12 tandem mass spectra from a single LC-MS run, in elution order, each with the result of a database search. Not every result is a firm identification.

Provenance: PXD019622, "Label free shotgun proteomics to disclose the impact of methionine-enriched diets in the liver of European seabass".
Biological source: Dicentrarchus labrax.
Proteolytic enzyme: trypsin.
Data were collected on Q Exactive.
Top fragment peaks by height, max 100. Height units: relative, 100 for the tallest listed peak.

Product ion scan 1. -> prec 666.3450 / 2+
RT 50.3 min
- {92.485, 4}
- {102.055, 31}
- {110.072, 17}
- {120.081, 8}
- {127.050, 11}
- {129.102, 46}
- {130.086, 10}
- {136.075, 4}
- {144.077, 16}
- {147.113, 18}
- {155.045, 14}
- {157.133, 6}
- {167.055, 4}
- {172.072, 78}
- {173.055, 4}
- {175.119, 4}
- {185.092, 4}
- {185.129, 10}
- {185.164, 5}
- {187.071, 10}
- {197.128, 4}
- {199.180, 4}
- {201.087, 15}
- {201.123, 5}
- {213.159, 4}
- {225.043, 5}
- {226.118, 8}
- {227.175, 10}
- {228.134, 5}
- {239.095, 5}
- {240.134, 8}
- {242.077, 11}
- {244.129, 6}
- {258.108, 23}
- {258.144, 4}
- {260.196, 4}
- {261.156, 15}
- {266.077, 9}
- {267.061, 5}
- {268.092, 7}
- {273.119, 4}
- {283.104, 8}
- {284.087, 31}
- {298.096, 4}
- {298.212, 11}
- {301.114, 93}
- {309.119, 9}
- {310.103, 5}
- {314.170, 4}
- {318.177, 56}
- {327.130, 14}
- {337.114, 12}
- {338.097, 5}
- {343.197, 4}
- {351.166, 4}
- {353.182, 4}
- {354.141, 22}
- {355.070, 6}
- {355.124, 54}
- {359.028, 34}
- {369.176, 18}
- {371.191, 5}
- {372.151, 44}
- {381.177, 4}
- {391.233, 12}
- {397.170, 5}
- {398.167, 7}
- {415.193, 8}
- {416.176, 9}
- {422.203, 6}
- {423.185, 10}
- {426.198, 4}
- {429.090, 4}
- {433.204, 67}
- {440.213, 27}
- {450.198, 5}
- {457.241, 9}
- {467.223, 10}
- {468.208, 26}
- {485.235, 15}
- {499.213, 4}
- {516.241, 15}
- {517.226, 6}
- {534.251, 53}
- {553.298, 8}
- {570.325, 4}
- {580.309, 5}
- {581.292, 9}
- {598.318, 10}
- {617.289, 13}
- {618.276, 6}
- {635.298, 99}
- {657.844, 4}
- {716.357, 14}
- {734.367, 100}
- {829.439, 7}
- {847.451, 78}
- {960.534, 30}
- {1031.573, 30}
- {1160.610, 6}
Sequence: NGEALLVTTN[+0.9840]GNK
Match probability: 0.99
Could also be: none found
Mods: deamidation on N10
Matched intensity: 79%
Source protein: 15-hydroxyprostaglandin dehydrogenase [NAD(+)] (LOC127363653, A0A8C4EY90)
Interpreted peaks:
Imm-E 102.055
y1-18 129.102
y1-17 130.086
a2 144.077
y1 147.113
b2-17 155.045
internal AL-28 157.133
b2 172.072
internal N[+0.9840]G 173.055
internal AL 185.129
internal LV-28 185.164
internal GE 187.071
internal LL-28 199.180
internal EA 201.087
internal VT 201.123
internal LV 213.159
internal LL 227.175
y2-17 244.129
internal GEA 258.108
y2 261.156
a3 273.119
b3-18 283.104
b3-17 284.087
internal ALL 298.212
b3 301.114
internal EAL 314.170
y3 318.177
b4-18 354.141
b4-17 355.124
internal GEAL 371.191
b4 372.151
y4-18 415.193
y4-17 416.176
y4 433.204
a5 457.241
b5-18 467.223
b5-17 468.208
b5 485.235
y5-18 516.241
y5-17 517.226
y5 534.251
a6 570.325
b6-18 580.309
b6-17 581.292
b6 598.318
y6-18 617.289
y6-17 618.276
y6 635.298
y7-18 716.357
y7 734.367
y8-18 829.439
y8 847.451
y9 960.534
y10 1031.573
y11 1160.610

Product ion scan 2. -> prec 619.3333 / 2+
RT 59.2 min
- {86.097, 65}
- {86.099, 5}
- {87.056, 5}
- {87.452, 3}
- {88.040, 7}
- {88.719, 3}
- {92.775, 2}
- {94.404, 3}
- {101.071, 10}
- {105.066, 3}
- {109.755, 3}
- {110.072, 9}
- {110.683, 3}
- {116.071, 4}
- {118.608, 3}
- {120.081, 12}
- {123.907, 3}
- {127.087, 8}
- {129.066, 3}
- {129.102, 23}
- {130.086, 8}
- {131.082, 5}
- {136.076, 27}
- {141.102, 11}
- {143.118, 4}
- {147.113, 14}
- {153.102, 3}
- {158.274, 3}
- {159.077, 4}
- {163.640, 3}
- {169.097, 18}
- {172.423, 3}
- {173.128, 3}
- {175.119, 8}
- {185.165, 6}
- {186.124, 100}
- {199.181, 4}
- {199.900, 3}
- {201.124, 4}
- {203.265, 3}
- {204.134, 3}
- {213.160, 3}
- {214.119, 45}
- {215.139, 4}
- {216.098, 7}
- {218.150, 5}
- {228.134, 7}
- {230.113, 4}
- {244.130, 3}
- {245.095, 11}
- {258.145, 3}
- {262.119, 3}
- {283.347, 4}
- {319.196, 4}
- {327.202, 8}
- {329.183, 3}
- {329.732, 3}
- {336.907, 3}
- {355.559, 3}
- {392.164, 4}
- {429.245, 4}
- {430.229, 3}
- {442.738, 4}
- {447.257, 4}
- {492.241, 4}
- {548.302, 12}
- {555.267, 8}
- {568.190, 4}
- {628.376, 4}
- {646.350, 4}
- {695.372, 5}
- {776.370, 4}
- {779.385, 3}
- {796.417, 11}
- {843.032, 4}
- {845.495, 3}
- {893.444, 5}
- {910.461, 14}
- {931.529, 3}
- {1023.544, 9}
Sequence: NVINTFTQTAK at M+1
Match probability: 0.99
Could also be: none found
Mods: none
Matched intensity: 62%
Source protein: NADPH:adrenodoxin oxidoreductase, mitochondrial (fdxr, A0A8C4DV11)
Interpreted peaks:
Imm-L/I 86.097
a1 87.056
Imm-Q 101.071
Imm-F 120.081
y1-18 129.102
y1-17 130.086
y1 147.113
internal VI-28 185.165
a2 186.124
y2-17 201.124
internal VI 213.160
b2 214.119
internal NT 216.098
y2 218.150
internal IN 228.134
internal TQ 230.113
y3 319.196
b3 327.202
internal INT 329.183
y4-18 429.245
y4-17 430.229
y4 447.257
y5 548.302
y6 695.372
y7-17 779.385
y7 796.417
y8-17 893.444
y8 910.461
y9 1023.544

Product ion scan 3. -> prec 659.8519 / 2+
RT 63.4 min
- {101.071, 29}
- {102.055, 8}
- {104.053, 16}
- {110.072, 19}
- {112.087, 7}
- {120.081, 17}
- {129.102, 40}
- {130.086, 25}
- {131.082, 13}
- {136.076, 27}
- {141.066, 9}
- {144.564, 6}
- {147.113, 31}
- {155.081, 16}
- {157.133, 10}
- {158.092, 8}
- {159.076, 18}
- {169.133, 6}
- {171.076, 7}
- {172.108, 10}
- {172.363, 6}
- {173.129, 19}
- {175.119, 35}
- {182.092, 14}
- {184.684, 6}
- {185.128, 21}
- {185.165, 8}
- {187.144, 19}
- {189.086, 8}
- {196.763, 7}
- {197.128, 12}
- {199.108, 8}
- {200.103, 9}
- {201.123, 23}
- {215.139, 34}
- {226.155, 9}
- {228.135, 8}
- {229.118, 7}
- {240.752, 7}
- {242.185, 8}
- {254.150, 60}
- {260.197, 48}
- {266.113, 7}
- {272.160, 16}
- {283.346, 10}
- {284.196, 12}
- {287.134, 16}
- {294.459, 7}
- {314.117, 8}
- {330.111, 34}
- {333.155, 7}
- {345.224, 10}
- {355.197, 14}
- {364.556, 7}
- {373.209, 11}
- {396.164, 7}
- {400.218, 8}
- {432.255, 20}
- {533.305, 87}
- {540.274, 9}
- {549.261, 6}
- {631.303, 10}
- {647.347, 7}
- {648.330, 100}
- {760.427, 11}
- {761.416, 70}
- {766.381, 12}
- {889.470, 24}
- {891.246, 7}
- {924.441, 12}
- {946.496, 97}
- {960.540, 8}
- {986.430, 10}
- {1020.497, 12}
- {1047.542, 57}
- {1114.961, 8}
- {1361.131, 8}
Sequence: GTLTGQLN[+0.9840]TSGLR
Match probability: 0.99
Could also be: none found
Mods: deamidation on N8
Matched intensity: 58%
Interpreted peaks:
Imm-Q 101.071
Imm-R-17 112.087
a2 131.082
b2-18 141.066
y1-17 158.092
b2 159.076
internal TS-18 171.076
y1 175.119
internal TL-28 187.144
internal TS 189.086
internal TL-18 197.128
internal LN[+0.9840]-28 201.123
internal TL 215.139
internal LN[+0.9840] 229.118
b3-18 254.150
b3 272.160
internal TGQ 287.134
y3 345.224
b4-18 355.197
b4 373.209
internal LTGQ 400.218
y4 432.255
y5 533.305
b6-18 540.274
y6-17 631.303
y6 648.330
y7 761.416
y8 889.470
y9 946.496
y10 1047.542

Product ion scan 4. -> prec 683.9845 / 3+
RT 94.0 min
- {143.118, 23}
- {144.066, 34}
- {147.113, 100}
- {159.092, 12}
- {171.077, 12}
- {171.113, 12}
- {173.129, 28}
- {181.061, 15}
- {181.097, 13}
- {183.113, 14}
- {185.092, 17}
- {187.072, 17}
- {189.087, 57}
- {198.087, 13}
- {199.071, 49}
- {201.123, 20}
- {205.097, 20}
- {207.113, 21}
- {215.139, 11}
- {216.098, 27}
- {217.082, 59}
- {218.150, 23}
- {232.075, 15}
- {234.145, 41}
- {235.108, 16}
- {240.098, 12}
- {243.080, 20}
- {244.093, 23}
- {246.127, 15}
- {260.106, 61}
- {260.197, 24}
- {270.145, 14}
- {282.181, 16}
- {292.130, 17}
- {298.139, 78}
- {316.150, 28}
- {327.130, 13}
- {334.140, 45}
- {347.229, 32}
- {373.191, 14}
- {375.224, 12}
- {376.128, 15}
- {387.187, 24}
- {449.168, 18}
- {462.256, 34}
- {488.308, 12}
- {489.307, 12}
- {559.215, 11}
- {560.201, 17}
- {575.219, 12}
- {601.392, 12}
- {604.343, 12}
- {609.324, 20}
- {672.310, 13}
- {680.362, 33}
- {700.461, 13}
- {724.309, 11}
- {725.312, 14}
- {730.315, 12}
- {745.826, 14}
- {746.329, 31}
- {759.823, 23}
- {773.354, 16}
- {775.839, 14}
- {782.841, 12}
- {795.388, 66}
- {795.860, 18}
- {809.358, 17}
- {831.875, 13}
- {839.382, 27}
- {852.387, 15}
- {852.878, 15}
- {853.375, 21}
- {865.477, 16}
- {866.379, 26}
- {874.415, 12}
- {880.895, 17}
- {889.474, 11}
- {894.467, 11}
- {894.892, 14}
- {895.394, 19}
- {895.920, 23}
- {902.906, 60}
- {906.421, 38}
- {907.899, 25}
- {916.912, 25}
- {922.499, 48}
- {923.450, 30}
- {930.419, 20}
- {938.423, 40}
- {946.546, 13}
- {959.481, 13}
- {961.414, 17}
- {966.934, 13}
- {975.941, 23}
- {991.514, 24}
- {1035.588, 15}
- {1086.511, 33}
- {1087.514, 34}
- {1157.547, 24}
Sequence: DTVAC[+57.0215]SQQAYQDAFDISK at M+3
Match probability: 0.90
Could also be: none found
Mods: carbamidomethylation on C5
Matched intensity: 39%
Source protein: Tyrosine 3-monooxygenase/tryptophan 5-monooxygenase activation protein, beta polypeptide a (ywhaba, A0A8P4GHV7)
Interpreted peaks:
y1 147.113
a2 189.087
b2-18 199.071
b2 217.082
y2 234.145
b3-18 298.139
b3 316.150
internal DAF 334.140
y3 347.229
internal C[+57.0215]SQ 376.128
b4 387.187
internal DAFD 449.168
y4 462.256
y5 609.324
y6 680.362
y7 795.388
y15^2+ 866.379
y8-17 906.421
y8 923.450
b9 961.414
y9 1086.511
y9 13C 1087.514
y10 1157.547

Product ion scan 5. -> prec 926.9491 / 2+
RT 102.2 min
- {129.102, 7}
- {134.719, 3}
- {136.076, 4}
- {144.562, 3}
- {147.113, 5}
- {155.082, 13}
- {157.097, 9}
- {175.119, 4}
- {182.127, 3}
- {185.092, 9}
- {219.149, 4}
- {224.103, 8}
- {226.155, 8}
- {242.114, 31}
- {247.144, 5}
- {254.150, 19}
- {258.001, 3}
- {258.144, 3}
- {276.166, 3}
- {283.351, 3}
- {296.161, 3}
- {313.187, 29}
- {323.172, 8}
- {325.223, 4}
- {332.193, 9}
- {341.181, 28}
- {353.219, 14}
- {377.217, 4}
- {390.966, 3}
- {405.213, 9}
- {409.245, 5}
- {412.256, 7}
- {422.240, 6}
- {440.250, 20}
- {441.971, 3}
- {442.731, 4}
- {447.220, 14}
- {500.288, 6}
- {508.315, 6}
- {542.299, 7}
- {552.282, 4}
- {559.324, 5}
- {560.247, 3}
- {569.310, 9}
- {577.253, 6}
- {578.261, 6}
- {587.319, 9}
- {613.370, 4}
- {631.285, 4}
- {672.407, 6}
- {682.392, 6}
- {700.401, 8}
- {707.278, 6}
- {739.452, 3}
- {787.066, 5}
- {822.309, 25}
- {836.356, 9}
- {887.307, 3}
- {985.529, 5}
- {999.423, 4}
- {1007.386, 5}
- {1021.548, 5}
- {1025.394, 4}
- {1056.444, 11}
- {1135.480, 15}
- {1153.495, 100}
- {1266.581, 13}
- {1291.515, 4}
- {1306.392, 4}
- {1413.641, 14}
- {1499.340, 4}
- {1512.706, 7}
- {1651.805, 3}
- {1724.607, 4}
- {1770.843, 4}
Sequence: SPGVVFLPGYGSNMN[+0.9840]GQK
Match probability: 0.99
Could also be: none found
Mods: deamidation on N15
Matched intensity: 74%
Interpreted peaks:
y1-18 129.102
Imm-Y 136.076
y1 147.113
internal PG 155.082
a2 157.097
b2 185.092
internal VF-28 219.149
b3-18 224.103
b3 242.114
internal VF 247.144
internal PGV 254.150
y2-17 258.144
a4 313.187
b4-18 323.172
y3 332.193
b4 341.181
internal PGVV 353.219
a5 412.256
b5-18 422.240
b5 440.250
y4 447.220
internal PGVVF 500.288
a6 559.324
b6-18 569.310
y11^2+ 577.253
y5 578.261
b6 587.319
internal PGVVFL 613.370
a7 672.407
b7-18 682.392
b7 700.401
y8 836.356
y9 999.423
y10 1056.444
y11-18 1135.480
y11 1153.495
y12 1266.581
y13 1413.641
y14 1512.706

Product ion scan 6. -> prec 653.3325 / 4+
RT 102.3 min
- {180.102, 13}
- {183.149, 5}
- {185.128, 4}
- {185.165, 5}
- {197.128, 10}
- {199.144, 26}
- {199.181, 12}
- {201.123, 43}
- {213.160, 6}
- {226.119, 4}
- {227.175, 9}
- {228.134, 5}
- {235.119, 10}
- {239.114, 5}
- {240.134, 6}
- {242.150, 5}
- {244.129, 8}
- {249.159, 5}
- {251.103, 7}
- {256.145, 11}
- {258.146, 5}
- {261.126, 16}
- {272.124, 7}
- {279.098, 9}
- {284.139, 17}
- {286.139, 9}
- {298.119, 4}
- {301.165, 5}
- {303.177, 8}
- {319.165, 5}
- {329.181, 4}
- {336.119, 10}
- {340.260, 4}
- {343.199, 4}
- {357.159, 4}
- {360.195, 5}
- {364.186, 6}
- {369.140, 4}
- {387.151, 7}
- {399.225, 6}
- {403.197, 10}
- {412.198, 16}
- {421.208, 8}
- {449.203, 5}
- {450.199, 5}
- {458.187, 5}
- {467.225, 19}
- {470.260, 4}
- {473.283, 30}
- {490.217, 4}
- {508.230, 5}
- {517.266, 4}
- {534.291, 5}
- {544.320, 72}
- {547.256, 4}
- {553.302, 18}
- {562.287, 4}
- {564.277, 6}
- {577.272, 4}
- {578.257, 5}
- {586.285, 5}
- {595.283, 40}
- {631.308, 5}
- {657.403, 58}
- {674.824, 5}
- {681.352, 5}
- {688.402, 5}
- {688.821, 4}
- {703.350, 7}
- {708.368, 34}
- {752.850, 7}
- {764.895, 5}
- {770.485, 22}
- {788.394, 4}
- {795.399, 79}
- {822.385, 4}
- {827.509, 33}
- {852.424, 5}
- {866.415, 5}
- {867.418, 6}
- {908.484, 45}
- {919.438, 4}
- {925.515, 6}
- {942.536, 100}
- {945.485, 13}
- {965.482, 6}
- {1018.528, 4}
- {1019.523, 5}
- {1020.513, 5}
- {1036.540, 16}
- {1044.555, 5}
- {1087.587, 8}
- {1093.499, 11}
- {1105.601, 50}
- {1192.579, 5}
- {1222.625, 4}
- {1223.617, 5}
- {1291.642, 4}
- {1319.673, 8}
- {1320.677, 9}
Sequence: VVN[+0.9840]GVDAKPHSWPWQISLQYER
Match probability: 0.95
Could also be: none found
Mods: deamidation on N3
Matched intensity: 29%
Source protein: Elastase 3 like (ela3l, A0A8C4ECL2)
Interpreted peaks:
b2 199.144
internal VN[+0.9840]G 272.124
internal VDA 286.139
internal QIS 329.181
internal N[+0.9840]GVD 387.151
internal PWQ 412.198
y3-17 450.199
y3 467.225
b5 470.260
internal PHSW 508.230
y4-18 577.272
y4-17 578.257
y4 595.283
y5 708.368
y6 795.399
y7 908.484
b10 1018.528
y8-17 1019.523
y8 1036.540
y9 1222.625
b12 1291.642
y10 1319.673
y10 13C 1320.677

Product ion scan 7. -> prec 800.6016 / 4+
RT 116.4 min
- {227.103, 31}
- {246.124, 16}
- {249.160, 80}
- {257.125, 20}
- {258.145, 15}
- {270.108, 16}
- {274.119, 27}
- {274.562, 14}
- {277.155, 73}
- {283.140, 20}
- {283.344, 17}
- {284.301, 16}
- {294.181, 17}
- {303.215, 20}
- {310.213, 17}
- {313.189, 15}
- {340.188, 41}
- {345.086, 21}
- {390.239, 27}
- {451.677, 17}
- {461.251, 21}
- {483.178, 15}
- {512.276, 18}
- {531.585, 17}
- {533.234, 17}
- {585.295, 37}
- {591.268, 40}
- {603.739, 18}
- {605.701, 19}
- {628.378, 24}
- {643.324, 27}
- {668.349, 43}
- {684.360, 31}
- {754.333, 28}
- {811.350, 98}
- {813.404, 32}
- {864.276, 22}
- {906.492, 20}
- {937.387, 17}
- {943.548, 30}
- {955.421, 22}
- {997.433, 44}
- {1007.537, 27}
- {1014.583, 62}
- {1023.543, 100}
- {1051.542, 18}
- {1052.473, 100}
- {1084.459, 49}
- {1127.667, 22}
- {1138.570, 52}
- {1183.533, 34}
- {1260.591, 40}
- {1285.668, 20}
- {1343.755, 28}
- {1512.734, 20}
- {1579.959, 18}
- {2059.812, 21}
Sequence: DSC[+57.0215]QGDSGGPVVC[+57.0215]NGQLQGVVSWGYGC[+57.0215]AQR at M+1
Match probability: 0.55
Could also be: none found
Interpreted peaks:
b3-18 345.086
y5 591.268
y6 754.333
y7 811.350
b9 864.276
y8 997.433
y9 1084.459
y10 1183.533

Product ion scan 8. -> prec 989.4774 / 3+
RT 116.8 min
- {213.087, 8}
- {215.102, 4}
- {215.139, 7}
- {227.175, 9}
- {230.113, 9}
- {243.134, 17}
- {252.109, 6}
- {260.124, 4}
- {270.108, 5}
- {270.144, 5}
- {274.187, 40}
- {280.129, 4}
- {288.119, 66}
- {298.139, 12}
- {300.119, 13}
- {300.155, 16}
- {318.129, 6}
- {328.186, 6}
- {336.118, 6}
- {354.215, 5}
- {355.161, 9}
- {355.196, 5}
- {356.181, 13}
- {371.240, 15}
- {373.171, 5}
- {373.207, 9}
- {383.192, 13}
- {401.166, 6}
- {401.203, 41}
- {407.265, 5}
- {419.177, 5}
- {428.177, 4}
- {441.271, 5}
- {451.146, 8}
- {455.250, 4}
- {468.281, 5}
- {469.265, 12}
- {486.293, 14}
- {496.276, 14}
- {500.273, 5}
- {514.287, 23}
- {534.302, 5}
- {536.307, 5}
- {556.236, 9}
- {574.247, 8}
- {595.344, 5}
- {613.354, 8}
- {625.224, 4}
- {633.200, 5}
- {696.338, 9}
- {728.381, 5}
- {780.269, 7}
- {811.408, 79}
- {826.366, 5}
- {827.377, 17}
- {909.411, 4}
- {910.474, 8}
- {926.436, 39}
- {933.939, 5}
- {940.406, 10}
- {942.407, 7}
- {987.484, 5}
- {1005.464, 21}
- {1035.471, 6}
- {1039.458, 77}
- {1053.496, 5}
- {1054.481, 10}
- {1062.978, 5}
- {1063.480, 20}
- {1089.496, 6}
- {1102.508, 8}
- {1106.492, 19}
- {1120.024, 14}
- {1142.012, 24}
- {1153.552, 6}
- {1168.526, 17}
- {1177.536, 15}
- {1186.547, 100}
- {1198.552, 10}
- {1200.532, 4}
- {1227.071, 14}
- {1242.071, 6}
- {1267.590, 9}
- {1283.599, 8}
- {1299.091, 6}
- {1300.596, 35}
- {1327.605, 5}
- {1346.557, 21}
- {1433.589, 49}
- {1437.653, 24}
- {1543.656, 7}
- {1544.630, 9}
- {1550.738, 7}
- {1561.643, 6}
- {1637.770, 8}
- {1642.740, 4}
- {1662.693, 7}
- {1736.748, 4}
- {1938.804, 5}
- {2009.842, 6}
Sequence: TGELLVDLGSDQTSLHNPYN[+0.9840]GGYYPVR
Match probability: 0.99
Could also be: none found
Mods: deamidation on N20
Matched intensity: 57%
Interpreted peaks:
internal VD 215.102
internal EL-28 215.139
internal LL 227.175
internal QT 230.113
internal EL 243.134
internal HN 252.109
a3 260.124
b3-18 270.108
y2 274.187
b3 288.119
internal GEL 300.155
internal LVD 328.186
internal YN[+0.9840]G 336.118
y3-17 354.215
y3 371.240
internal DLGS 373.171
a4 373.207
b4-18 383.192
b4 401.203
internal LLVD 441.271
a5 486.293
b5-18 496.276
b5 514.287
y4 534.302
b6-18 595.344
b6 613.354
b7 728.381
y7 811.408
y8-17 909.411
y8 926.436
y16^2+ 933.939
y19-18^2+ 1054.481
y19^2+ 1063.480
y9 1089.496
y20^2+ 1120.024
y21-18^2+ 1168.526
y21^2+ 1177.536
y10 1186.547
y22^2+ 1227.071
y11 1300.596
y12 1437.653
y13 1550.738
y14 1637.770

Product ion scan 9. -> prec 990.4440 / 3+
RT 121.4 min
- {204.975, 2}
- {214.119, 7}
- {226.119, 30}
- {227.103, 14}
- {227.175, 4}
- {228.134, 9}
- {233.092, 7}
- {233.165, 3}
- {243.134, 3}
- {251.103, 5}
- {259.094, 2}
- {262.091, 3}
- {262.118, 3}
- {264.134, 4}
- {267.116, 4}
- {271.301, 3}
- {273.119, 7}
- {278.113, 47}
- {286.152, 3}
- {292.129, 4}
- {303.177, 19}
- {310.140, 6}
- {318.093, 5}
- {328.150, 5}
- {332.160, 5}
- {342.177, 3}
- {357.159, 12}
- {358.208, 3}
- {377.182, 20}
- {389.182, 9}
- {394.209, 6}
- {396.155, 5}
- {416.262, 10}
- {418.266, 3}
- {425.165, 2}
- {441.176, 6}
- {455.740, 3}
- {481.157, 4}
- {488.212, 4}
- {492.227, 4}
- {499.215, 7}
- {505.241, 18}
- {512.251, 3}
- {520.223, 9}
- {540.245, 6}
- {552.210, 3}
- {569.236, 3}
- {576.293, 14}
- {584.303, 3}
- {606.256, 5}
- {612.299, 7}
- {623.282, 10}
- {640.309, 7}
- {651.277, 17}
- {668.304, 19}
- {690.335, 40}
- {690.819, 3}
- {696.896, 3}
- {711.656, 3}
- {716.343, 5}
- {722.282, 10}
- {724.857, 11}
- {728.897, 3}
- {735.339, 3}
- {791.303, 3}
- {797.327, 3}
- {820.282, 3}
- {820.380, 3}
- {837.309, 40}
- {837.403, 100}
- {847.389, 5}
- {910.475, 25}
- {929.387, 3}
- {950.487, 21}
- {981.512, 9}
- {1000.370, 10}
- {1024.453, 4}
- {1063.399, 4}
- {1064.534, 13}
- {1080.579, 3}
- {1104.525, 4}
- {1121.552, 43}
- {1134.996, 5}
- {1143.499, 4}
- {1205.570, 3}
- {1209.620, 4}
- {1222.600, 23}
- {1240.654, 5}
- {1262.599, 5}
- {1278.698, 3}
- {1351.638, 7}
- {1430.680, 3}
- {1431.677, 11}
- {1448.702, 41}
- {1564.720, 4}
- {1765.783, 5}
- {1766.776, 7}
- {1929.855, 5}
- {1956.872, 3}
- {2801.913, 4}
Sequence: YNVQYPQM[+15.9949]YSDDPETGNIFNC[+57.0215]IQR at M+1
Match probability: 0.90
Could also be: none found
Mods: oxidation on M8 and carbamidomethylation on C21
Matched intensity: 69%
Source protein: Glutathione S-transferase 3, mitochondrial (mgst3a, A0A8C4FA87)
Interpreted peaks:
internal NV 214.119
internal PQ 226.119
internal PE 227.103
internal VQ 228.134
internal YS-18 233.092
internal YS 251.103
internal FN 262.118
internal QY-28 264.134
internal TGN 273.119
b2 278.113
y2-17 286.152
internal QY 292.129
y2 303.177
internal PET-18 310.140
internal SDD 318.093
internal PET 328.150
internal NVQ 342.177
b3 377.182
internal QYP 389.182
y3 416.262
internal YSDD 481.157
b4-17 488.212
internal PETGN 499.215
b4 505.241
y4 576.293
internal PETGNI 612.299
a5 640.309
b5-17 651.277
b5 668.304
y5 690.335
y12-17^2+ 716.343
y12^2+ 724.857
y6-17 820.380
y6 837.403
y7 950.487
y8 1064.534
y9-17 1104.525
y9 1121.552
y10-17 1205.570
y10 1222.600
y11 1351.638
y12-18 1430.680
y12-17 1431.677
y12 1448.702
y15 1765.783
y15 13C 1766.776

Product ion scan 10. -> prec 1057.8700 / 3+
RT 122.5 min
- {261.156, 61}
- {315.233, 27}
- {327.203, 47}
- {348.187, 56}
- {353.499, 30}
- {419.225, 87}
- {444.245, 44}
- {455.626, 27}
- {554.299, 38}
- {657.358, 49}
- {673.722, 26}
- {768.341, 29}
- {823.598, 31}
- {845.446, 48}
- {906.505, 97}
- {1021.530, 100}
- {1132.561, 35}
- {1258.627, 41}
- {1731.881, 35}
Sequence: NVISKDLEEETGLHTGWIQN[+0.9840]GGLFIASNK
Match probability: 0.90
Could also be: none found
Mods: deamidation on N20
Matched intensity: 68%
Source protein: Sarcosine dehydrogenase, mitochondrial (sardh, A0A8C4NZ72)
Interpreted peaks:
y2 261.156
b3 327.203
y3 348.187
y4 419.225
internal ISKD 444.245
b6 657.358
y9 906.505
y10 1021.530
y11-17 1132.561
b11 1258.627

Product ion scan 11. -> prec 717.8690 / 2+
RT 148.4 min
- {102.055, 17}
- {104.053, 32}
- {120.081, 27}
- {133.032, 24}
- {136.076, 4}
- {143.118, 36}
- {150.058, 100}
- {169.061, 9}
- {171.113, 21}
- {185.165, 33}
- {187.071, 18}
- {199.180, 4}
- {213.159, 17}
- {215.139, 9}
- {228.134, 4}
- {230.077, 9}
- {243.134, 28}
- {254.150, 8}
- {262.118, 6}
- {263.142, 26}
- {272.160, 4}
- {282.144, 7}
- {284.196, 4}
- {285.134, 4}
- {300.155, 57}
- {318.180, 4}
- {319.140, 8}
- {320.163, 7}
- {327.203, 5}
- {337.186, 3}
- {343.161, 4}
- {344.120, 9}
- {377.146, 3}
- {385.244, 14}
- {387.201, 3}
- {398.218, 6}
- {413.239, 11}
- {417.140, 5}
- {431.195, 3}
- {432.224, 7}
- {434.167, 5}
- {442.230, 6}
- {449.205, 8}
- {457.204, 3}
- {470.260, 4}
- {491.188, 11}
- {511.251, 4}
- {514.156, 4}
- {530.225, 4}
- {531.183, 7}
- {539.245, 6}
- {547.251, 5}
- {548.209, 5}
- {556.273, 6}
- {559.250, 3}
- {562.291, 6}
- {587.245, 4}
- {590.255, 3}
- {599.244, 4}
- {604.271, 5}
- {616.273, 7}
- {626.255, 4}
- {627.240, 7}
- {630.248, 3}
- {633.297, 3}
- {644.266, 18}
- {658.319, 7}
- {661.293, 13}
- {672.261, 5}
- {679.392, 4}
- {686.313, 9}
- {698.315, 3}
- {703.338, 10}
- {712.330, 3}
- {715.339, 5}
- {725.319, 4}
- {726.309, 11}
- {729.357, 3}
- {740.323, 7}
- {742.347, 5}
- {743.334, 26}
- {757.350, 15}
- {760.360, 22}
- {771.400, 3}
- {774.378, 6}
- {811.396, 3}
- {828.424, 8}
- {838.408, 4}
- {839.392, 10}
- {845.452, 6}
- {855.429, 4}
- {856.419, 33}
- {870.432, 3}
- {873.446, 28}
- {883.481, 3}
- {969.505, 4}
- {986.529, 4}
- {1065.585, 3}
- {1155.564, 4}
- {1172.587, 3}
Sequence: VINDNFGIIEGLM
Match probability: 0.99
Could also be: none found
Mods: none
Matched intensity: 71%
Peptide ends: one end was not made by the enzyme
Interpreted peaks:
Imm-E 102.055
Imm-M 104.053
Imm-F 120.081
internal GI-28 143.118
y1 150.058
internal EG-18 169.061
internal GI 171.113
a2 185.165
internal EG 187.071
b2 213.159
internal IE-28 215.139
internal IN 228.134
internal ND 230.077
internal IE 243.134
internal NF 262.118
y2 263.142
internal IEG-18 282.144
internal GII 284.196
internal IEG 300.155
internal FGI 318.180
internal NFG 319.140
y3 320.163
b3 327.203
internal IND 343.161
internal NDN 344.120
internal DNF 377.146
internal GIIE 413.239
y4-18 431.195
internal NFGI 432.224
internal DNFG 434.167
b4 442.230
y4 449.205
internal INDN 457.204
internal NDNF 491.188
b5-17 539.245
b5 556.273
y5 562.291
b6-17 686.313
b6 703.338
b7-18 742.347
b7-17 743.334
b7 760.360
a8 845.452
b8-18 855.429
b8-17 856.419
b8 873.446
b9-17 969.505
b9 986.529
b11-17 1155.564
b11 1172.587

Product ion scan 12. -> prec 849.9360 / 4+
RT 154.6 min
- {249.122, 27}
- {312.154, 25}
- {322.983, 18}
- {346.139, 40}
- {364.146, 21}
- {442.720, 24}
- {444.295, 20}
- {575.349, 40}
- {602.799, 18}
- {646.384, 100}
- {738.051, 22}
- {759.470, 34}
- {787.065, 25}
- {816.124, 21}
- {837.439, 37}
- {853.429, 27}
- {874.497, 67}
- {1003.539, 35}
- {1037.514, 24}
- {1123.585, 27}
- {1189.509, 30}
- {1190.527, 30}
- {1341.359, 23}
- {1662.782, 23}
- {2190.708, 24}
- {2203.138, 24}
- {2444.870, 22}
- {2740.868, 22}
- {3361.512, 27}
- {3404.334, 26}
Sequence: GADMSVVNDKGDPPLWLALENGLEDIASTLVR at M+1
Match probability: 0.55
Could also be: none found
Interpreted peaks:
y5 575.349
y6 646.384
y7 759.470
y8 874.497
y9 1003.539
b12 1189.509